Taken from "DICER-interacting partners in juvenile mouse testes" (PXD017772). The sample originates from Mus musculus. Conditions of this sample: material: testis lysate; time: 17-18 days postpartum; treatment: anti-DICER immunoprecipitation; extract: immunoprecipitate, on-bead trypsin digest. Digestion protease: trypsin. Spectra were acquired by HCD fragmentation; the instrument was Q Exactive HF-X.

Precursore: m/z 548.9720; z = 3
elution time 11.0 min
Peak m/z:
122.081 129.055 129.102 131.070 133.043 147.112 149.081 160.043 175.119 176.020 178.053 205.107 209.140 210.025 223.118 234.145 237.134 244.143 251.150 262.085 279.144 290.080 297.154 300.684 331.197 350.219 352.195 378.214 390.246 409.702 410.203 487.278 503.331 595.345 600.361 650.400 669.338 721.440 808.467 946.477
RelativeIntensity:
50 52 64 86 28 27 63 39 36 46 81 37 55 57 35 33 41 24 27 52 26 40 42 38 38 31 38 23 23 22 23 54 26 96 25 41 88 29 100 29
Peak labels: y1-H2O (129.10), imm. C(cam) (133.04), y1 (147.11), a2 (209.14), y2 (234.15), b2 (237.13), b4++ (244.14), b5++ (300.68), y3 (331.20), b3 (350.22), b4 (487.28), b5 (600.36), y8 (946.48)
Proposed peptide: HVLHLVC[+57.0215]NVKNPSK
Confidence: very strong, 99%
Other candidates: none found
Mass error: +0.7 ppm
Cleavages seen: 8 of 13
Protein match: Homocysteine-responsive endoplasmic reticulum-resident ubiquitin-like domain member 1 protein (Herpud1, Q9JJK5)
Location: 80-93
Species: Mus musculus
Precursor neutral mass: 1643.894 Da
Order not fixed by the main ion series: H1-V2, C7-N11
Likely also present: C[+57.0215]ESAFLSKR, charge 2, m/z 549.27; its peaks: y1 (175.12), b2 (290.08), y3 (390.25), y4 (503.33), y5 (650.40), y6 (721.44), y7 (808.47)